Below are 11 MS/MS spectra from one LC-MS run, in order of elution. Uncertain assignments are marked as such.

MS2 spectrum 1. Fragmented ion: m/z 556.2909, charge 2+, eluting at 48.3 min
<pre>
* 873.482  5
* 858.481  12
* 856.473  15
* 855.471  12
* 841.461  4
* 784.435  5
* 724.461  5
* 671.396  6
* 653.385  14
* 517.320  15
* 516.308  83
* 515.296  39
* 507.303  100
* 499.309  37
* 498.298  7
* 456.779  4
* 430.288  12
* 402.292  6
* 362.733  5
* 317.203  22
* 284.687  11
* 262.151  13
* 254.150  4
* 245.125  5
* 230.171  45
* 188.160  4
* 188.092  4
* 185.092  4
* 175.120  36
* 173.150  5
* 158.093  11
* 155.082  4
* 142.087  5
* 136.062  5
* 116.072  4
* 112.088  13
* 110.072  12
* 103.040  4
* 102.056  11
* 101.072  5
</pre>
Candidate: (tmt)-SLS(ph)PGVSR
Confidence in the match: 0.70
Interpreted peaks: {"y1": 175.12, "y2": 262.15, "y5": 515.30, "b1": 317.20, "b2": 430.29, "y1-NH3": 158.09, "y2-NH3": 245.13, "b3-H3PO4": 499.31, "b5-H3PO4": 653.39, "a2": 402.29, "p-H3PO4²⁺": 507.30, "int(PG)": 155.08, "int(PGV)": 254.15, "immonium R-NH3": 112.09, "whole tag": 230.17}

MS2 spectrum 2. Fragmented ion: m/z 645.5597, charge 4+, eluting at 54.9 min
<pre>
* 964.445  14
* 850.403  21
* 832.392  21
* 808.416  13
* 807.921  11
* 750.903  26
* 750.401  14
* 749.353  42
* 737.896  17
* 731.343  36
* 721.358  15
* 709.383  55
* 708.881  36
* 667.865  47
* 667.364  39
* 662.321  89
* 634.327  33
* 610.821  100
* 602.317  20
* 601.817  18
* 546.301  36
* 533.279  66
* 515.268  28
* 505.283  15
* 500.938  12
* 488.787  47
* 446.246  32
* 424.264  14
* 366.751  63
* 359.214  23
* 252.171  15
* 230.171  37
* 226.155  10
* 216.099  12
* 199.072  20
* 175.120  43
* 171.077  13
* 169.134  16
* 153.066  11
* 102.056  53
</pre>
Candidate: (tmt)-ESSESTNTT(ph)IEDEDTK(tmt)VR
Confidence in the match: 0.90
Alternative assignments: (tmt)-ESSESTNT(ph)TIEDEDTK(tmt)VR, probability 0.10
Mass error: +1.7 ppm; Protein's organism: Mus musculus
Interpreted peaks for the first candidate: {"y1": 175.12, "y4²⁺": 366.75, "y5²⁺": 424.26, "y6²⁺": 488.79, "y7²⁺": 546.30, "y8²⁺": 610.82, "y9²⁺": 667.36, "b1": 359.21, "b2": 446.25, "b3": 533.28, "b4": 662.32, "b5": 749.35, "b6": 850.40, "b7": 964.45, "y8-H2O²⁺": 601.82, "y10-H3PO4²⁺": 708.88, "b3-H2O": 515.27, "b5-H2O": 731.34, "b6-H2O": 832.39, "a3": 505.28, "a4": 634.33, "a5": 721.36, "int(TN)": 216.10, "immonium E": 102.06, "whole tag": 230.17, "y8-H2O²⁺ 13C": 602.32, "y9²⁺ 13C": 667.87, "y10-H3PO4²⁺ 13C": 709.38}

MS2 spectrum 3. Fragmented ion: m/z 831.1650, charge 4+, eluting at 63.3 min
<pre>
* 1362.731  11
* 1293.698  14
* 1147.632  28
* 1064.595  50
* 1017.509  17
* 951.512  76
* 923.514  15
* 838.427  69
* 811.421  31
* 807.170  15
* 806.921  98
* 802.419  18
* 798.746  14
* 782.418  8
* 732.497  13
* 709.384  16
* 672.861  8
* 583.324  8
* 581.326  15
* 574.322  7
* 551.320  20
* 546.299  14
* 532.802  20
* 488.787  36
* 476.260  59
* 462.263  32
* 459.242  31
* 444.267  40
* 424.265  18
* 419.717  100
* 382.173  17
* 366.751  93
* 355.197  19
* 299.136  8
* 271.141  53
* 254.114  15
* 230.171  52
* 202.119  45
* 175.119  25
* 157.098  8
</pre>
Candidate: (tmt)-NDGVK(tmt)ESSES(ph)TNTTIEDEDTK(tmt)VR
Confidence in the match: 0.20
Alternative assignments: (tmt)-NDGVK(tmt)ESS(ph)ESTNTTIEDEDTK(tmt)VR, probability 0.20; (tmt)-NDGVK(tmt)ESSESTNTT(ph)IEDEDTK(tmt)VR, probability 0.15; (tmt)-NDGVK(tmt)ESSEST(ph)NTTIEDEDTK(tmt)VR, probability 0.10
Interpreted peaks for the first candidate: {"y1": 175.12, "y4": 732.50, "y4²⁺": 366.75, "y5²⁺": 424.27, "y6²⁺": 488.79, "y7²⁺": 546.30, "b2": 459.24, "b6²⁺": 551.32, "whole tag": 230.17}

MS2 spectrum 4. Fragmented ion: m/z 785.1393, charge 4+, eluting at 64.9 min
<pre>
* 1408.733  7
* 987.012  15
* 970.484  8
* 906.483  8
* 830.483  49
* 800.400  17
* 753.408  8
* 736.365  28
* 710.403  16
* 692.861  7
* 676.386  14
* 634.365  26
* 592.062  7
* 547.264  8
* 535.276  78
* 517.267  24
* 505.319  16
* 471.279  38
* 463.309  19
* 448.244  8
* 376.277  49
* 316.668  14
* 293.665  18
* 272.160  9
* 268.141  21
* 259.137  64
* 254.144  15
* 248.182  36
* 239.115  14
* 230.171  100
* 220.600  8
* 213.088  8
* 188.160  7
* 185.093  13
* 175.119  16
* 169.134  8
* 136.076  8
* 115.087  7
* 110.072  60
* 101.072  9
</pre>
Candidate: (tmt)-M(ox)ASPPPSGPPSAAHTPFHQS(ph)PVEEK(tmt)
Confidence in the match: 0.80
Alternative assignments: (tmt)-M(ox)ASPPPSGPPSAAHT(ph)PFHQSPVEEK(tmt), probability 0.05
Protein's organism: Mus musculus
Interpreted peaks for the first candidate: {"y1": 376.28, "y2": 505.32, "y3": 634.37, "y5": 830.48, "b2": 448.24, "b3": 535.28, "b8": 970.48, "y10-H3PO4": 1408.73, "y16-H3PO4²⁺": 987.01, "b3-CH4SO": 471.28, "b3-H2O": 517.27, "immonium Q": 101.07, "immonium H": 110.07, "whole tag": 230.17}

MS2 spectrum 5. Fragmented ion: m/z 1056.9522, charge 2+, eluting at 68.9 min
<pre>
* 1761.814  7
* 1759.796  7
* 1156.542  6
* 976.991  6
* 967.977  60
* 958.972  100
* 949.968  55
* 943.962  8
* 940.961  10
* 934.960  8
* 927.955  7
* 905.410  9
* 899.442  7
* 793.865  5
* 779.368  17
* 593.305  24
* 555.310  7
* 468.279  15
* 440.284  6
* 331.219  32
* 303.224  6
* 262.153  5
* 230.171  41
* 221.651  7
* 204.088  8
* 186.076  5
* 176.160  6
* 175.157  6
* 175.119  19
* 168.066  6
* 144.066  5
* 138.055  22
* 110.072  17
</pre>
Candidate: (tmt)-THSTS(ph)SSIGS(ph)GESPFSR
Confidence in the match: 0.25
Alternative assignments: (tmt)-THST(ph)SSSIGS(ph)GESPFSR, probability 0.25; (tmt)-THSTSSS(ph)IGS(ph)GESPFSR, probability 0.25; (tmt)-THSTSS(ph)SIGS(ph)GESPFSR, probability 0.20
Protein's organism: Mus musculus
Interpreted peaks for the first candidate: {"y1": 175.12, "y2": 262.15, "y5": 593.31, "y7": 779.37, "b1": 331.22, "b2": 468.28, "b3": 555.31, "y9-H3PO4": 905.41, "b7-H3PO4": 899.44, "a1": 303.22, "a2": 440.28, "immonium H": 110.07, "whole tag": 230.17}

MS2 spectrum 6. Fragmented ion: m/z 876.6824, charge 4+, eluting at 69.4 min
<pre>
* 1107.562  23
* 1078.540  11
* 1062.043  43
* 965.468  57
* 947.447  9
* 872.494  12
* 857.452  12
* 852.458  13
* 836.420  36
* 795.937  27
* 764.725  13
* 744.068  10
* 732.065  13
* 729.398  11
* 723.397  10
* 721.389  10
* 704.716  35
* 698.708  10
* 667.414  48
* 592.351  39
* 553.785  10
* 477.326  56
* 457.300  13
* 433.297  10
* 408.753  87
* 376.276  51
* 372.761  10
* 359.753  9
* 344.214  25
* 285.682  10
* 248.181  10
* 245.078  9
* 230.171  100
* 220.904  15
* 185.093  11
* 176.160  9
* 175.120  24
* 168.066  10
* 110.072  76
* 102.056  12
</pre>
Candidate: (tmt)-K(tmt)NDGVK(tmt)ES(ph)SES(ph)TNTTIEDEDTK(tmt)
Confidence in the match: 0.15
Alternative assignments: (tmt)-K(tmt)NDGVK(tmt)ESS(ph)ES(ph)TNTTIEDEDTK(tmt), probability 0.15; (tmt)-K(tmt)NDGVK(tmt)ES(ph)SESTNT(ph)TIEDEDTK(tmt), probability 0.10; (tmt)-K(tmt)NDGVK(tmt)ESS(ph)ESTNT(ph)TIEDEDTK(tmt), probability 0.10
Interpreted peaks for the first candidate: {"y1": 376.28, "y2": 477.33, "y3": 592.35, "y4": 721.39, "y5": 836.42, "y6": 965.47, "y7": 1078.54, "b3²⁺": 408.75, "y6-H2O": 947.45, "b10-H3PO4²⁺": 872.49, "immonium E": 102.06, "whole tag": 230.17}

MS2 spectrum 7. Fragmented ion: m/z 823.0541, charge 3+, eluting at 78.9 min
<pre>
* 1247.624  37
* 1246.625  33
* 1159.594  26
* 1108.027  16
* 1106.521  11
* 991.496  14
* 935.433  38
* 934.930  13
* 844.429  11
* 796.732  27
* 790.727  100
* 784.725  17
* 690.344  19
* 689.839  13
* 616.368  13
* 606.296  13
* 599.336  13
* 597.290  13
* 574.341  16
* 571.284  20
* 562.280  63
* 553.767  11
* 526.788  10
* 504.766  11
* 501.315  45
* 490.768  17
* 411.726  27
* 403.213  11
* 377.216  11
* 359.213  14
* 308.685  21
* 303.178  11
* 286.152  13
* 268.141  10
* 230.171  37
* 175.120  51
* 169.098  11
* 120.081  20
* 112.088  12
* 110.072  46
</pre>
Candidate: (tmt)-ETRHS(ph)WDSPAFNNDVVQR
Confidence in the match: 0.99
Mass error: +5.0 ppm; Protein's organism: Mus musculus
Interpreted peaks: {"y1": 175.12, "y2": 303.18, "y4": 501.32, "y7": 844.43, "y8": 991.50, "y10": 1159.59, "y11": 1246.63, "b1": 359.21, "b3": 616.37, "b3²⁺": 308.69, "b4²⁺": 377.22, "y2-NH3": 286.15, "b3-NH3": 599.34, "b5-H3PO4²⁺": 411.73, "b6-H3PO4²⁺": 504.77, "b7-H3PO4²⁺": 562.28, "b10-H3PO4²⁺": 689.84, "b14-H3PO4²⁺": 934.93, "int(PA)": 169.10, "immonium H": 110.07, "immonium R-NH3": 112.09, "immonium F": 120.08, "whole tag": 230.17, "b10-H3PO4²⁺ 13C": 690.34, "y11 13C": 1247.62}

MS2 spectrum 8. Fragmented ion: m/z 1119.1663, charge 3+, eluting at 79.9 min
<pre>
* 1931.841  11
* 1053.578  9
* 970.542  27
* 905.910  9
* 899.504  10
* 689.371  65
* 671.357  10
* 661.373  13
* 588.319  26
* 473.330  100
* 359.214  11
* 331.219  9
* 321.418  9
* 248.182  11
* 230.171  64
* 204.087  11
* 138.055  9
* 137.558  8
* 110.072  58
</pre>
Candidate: (tmt)-ETQTPLATHQS(ph)EEDEEDEEM(ox)VEPK(tmt)
Confidence in the match: 0.60
Alternative assignments: (tmt)-ETQTPLAT(ph)HQSEEDEEDEEM(ox)VEPK(tmt), probability 0.30
Protein's organism: Mus musculus
Interpreted peaks for the first candidate: {"y2": 473.33, "b1": 359.21, "b3": 588.32, "b4": 689.37, "b6": 899.50, "b7": 970.54, "b4-H2O": 671.36, "b8-H2O": 1053.58, "a1": 331.22, "a4": 661.37, "immonium H": 110.07, "whole tag": 230.17}

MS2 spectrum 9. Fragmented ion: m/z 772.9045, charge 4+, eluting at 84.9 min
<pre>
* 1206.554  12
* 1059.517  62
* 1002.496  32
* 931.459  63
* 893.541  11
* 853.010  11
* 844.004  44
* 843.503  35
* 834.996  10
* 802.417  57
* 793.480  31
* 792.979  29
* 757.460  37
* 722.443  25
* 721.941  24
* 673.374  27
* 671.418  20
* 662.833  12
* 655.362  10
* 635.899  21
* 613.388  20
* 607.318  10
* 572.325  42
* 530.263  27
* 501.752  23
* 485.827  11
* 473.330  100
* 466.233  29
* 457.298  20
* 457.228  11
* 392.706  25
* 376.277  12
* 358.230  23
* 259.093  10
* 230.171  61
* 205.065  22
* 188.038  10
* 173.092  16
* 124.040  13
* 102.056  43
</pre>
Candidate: (tmt)-QVDTEEAGM(ox)VTAATASNVK(tmt)AS(ph)PK(tmt)
Confidence in the match: 0.99
Mass error: +3.9 ppm; Protein's organism: Mus musculus
Interpreted peaks: {"y1": 376.28, "y2": 473.33, "b1": 358.23, "b2": 457.30, "b3": 572.33, "b4": 673.37, "b5": 802.42, "b6": 931.46, "b7": 1002.50, "b8": 1059.52, "b9": 1206.55, "y4-H3PO4": 613.39, "y5-H3PO4²⁺": 485.83, "y8-H3PO4²⁺": 635.90, "y9-H3PO4²⁺": 671.42, "y10-H3PO4²⁺": 721.94, "y11-H3PO4²⁺": 757.46, "y12-H3PO4²⁺": 792.98, "y13-H3PO4²⁺": 843.50, "b4-H2O": 655.36, "int(TA)": 173.09, "int(GM(ox))": 205.07, "int(EE)": 259.09, "immonium E": 102.06, "whole tag": 230.17, "y10-H3PO4²⁺ 13C": 722.44, "y12-H3PO4²⁺ 13C": 793.48, "y13-H3PO4²⁺ 13C": 844.00}

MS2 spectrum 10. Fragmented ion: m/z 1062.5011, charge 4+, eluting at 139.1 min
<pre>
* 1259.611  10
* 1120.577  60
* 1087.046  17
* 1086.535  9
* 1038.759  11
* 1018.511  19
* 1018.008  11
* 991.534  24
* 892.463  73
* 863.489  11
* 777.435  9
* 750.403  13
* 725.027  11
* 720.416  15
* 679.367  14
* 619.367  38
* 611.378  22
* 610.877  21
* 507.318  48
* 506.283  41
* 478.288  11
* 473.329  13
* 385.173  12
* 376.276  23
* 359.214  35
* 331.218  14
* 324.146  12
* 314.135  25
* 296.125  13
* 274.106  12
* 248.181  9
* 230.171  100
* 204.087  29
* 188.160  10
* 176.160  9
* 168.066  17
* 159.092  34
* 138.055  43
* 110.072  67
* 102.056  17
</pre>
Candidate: (tmt)-EFITGDVEPTDAESAWHS(ph)ENEEEDK(tmt)LAGDMK(tmt)
Confidence in the match: 0.90
Alternative assignments: (tmt)-EFITGDVEPTDAES(ph)AWHSENEEEDK(tmt)LAGDMK(tmt), probability 0.05
Mass error: +4.9 ppm; Protein's organism: Mus musculus
Interpreted peaks for the first candidate: {"y1": 376.28, "y2": 507.32, "y4": 679.37, "y5": 750.40, "y6": 863.49, "y7²⁺": 610.88, "b1": 359.21, "b2": 506.28, "b3": 619.37, "b4": 720.42, "b5": 777.44, "b6": 892.46, "b7": 991.53, "b8": 1120.58, "y14-H3PO4²⁺": 1018.01, "y15-H3PO4²⁺": 1086.54, "a1": 331.22, "a2": 478.29, "int(TGD)": 274.11, "int(PTD-H2O)": 296.13, "int(PTD)": 314.14, "int(WH)": 324.15, "int(PTDA)": 385.17, "immonium E": 102.06, "immonium H": 110.07, "immonium W": 159.09, "whole tag": 230.17, "y7²⁺ 13C": 611.38, "y14-H3PO4²⁺ 13C": 1018.51, "y15-H3PO4²⁺ 13C": 1087.05}

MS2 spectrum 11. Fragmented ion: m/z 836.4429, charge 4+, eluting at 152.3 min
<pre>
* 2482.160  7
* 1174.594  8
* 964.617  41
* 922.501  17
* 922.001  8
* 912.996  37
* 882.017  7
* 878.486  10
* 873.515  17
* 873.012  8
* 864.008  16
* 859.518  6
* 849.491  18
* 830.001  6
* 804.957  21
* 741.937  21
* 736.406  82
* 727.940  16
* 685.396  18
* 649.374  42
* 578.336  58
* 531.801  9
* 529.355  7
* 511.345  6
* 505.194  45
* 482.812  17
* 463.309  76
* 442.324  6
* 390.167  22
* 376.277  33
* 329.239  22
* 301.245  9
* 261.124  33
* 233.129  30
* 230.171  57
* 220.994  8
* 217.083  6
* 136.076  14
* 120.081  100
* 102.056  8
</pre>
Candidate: (tmt)-VLSPLRS(ph)PPLLGSESPYEDFLSADSK(tmt)
Confidence in the match: 0.80
Alternative assignments: (tmt)-VLS(ph)PLRSPPLLGSESPYEDFLSADSK(tmt), probability 0.20
Protein's organism: Mus musculus
Interpreted peaks for the first candidate: {"y1": 376.28, "y2": 463.31, "y3": 578.34, "y4": 649.37, "y5": 736.41, "y6": 849.49, "b1": 329.24, "b2": 442.32, "b3": 529.36, "b7²⁺": 531.80, "b10²⁺": 685.40, "b11²⁺": 741.94, "b14²⁺": 878.49, "b15²⁺": 922.00, "b3-H2O": 511.35, "b7-H3PO4": 964.62, "b7-H3PO4²⁺": 482.81, "b13-H2O²⁺": 804.96, "b15-H3PO4²⁺": 873.01, "b15-H2O²⁺": 913.00, "a1": 301.25, "int(SE)": 217.08, "int(PY-CO)": 233.13, "int(PY)": 261.12, "int(PYE)": 390.17, "int(PYED)": 505.19, "immonium E": 102.06, "immonium F": 120.08, "immonium Y": 136.08, "whole tag": 230.17, "b15²⁺ 13C": 922.50}

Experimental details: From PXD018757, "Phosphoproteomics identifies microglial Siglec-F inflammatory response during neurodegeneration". This sample is of Mus musculus origin. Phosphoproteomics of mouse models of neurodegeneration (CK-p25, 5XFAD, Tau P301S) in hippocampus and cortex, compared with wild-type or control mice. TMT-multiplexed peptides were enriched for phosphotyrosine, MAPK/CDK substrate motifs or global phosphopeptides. Recorded for this sample: method: TMT labelled, phosphopeptide enrichment, LC-MS/MS. Digest: trypsin. Fragmentation: HCD.